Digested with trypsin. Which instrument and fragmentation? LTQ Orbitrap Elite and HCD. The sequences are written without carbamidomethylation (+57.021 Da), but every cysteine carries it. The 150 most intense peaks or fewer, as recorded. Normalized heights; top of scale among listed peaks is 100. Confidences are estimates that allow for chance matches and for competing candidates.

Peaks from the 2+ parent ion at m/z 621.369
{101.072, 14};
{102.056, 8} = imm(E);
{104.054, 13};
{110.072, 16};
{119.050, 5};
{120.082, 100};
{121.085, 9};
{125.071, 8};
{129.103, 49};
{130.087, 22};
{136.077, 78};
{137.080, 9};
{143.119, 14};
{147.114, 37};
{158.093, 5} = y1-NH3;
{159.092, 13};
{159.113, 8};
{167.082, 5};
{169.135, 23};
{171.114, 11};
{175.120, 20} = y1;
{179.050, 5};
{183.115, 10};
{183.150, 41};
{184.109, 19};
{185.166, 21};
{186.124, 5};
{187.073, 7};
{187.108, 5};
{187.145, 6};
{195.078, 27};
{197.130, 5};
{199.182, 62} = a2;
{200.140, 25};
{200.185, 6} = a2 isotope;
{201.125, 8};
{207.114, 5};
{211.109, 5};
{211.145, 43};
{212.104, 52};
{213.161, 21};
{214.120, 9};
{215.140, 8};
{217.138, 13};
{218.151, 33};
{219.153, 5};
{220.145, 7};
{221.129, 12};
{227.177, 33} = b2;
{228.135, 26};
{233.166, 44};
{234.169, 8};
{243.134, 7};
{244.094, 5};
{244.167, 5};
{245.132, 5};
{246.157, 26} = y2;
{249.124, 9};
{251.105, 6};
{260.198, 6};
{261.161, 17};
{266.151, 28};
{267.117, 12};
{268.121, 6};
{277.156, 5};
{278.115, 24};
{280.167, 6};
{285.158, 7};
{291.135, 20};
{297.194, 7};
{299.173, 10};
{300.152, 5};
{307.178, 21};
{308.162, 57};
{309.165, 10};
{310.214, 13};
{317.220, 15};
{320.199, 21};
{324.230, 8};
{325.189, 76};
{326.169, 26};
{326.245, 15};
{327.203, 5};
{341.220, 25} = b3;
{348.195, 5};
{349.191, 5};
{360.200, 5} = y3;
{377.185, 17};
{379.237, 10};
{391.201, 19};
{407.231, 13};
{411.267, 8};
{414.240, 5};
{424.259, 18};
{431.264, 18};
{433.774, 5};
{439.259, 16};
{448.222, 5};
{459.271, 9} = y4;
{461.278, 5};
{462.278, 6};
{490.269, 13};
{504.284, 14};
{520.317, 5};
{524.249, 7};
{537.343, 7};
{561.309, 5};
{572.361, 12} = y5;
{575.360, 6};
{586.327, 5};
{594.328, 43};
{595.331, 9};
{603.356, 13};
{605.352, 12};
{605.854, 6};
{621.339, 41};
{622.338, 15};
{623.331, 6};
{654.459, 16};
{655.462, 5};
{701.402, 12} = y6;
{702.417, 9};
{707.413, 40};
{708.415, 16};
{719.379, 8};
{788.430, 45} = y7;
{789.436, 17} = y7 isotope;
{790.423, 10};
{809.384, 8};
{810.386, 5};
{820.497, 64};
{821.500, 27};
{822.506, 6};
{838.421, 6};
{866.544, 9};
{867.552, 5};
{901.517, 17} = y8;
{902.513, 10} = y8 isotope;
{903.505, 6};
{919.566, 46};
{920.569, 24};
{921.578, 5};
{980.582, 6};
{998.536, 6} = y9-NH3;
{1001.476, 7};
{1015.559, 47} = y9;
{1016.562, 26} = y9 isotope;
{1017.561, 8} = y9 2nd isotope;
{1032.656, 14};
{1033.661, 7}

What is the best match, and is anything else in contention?
IINLSELVNAR
Confidence: confident